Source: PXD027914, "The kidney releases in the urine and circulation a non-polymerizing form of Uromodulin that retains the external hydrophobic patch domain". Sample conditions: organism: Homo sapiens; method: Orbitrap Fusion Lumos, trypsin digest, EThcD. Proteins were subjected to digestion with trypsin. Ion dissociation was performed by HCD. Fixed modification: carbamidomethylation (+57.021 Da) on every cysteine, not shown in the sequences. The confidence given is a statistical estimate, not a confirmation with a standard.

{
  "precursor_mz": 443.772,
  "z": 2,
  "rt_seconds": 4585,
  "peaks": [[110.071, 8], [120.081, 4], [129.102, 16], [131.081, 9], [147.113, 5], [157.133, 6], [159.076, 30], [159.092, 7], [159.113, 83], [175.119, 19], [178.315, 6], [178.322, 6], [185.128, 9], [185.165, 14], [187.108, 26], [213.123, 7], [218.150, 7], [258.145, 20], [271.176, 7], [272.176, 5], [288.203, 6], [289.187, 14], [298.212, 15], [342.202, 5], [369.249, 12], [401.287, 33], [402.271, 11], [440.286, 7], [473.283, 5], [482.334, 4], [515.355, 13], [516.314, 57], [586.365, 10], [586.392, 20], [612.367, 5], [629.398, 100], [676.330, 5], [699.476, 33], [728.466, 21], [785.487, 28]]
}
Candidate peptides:
1) TGVIDILR (0.99)
PTMs: none
Theoretical neutral mass: 885.5284 Da
Bond coverage: 7 of 7
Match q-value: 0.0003
Observed mass: 885.529 Da
Interpreted peaks:
a2 131.081
b2 159.076
y1 175.119
b3 258.145
y2-NH3 271.176
y2 288.203
IDI internal 342.202
y3 401.287
y4 516.314
y5-NH3 612.367
y5 629.398
y6 728.466
y7 785.487